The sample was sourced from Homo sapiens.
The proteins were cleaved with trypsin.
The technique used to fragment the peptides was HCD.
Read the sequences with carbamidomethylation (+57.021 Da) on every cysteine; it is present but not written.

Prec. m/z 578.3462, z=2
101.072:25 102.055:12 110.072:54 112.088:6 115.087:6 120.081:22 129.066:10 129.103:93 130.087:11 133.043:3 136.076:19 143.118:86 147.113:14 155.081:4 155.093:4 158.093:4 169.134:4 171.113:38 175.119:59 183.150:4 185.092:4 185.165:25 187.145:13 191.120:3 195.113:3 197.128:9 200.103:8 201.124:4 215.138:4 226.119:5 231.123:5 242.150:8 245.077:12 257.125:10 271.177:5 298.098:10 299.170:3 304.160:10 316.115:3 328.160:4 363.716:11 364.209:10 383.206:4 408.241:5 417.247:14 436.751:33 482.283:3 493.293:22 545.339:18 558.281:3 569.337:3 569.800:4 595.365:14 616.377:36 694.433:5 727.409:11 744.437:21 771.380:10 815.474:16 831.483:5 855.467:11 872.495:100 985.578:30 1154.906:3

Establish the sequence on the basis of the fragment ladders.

The neutral mass is 1154.678 Da for the 2+ precursor at m/z 578.3462.

With water plus a proton (19.018) as the starting point, the y ladder from the C-terminus reads:
y1 175.119: +156.101 = R
y2 304.160: +129.041 = E
y3 417.247: +113.087 = L/I
y4 545.339: +128.092 = K
y5 616.377: +71.038 = A
y6 744.437: +128.060 = Q
y7 815.474: +71.037 = A
y8 872.495: +57.021 = G
y9 985.578: +113.083 = L/I
What remains between the final y ion and the whole peptide (MH+)? 170.11 = a gap that fits A + V, or G + L/I (order open)

That gives <gap 170.11>LGAQAKLER; these steps do not settle the rest. Leu and Ile weigh the same, so both are written L.

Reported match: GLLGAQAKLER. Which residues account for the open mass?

170.11 Da is GL, whose residues add up to 170.106.
Total: 1154.677 Da calculated, 1154.678 Da from the precursor.

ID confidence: 0.99
Peak identities: {"y1": 175.119, "y2": 304.160, "y3": 417.247, "y4": 545.339, "y5": 616.377, "y6": 744.437, "y7": 815.474, "y7^2": 408.241, "y8": 872.495, "y8^2": 436.751, "y9": 985.578, "y9^2": 493.293, "b2": 171.113, "y1-17": 158.093, "y6-17": 727.409, "y6-18^2": 363.716, "y6-17^2": 364.209, "y8-17": 855.467, "b10-18^2": 482.283, "a2": 143.118, "prec-18^2": 569.337, "int GA": 129.066, "int AQ": 200.103, "int LGA": 242.150, "int GAQ": 257.125, "int GAQA": 328.160, "immonium Q": 101.072, "immonium E": 102.055, "immonium R-17": 112.088}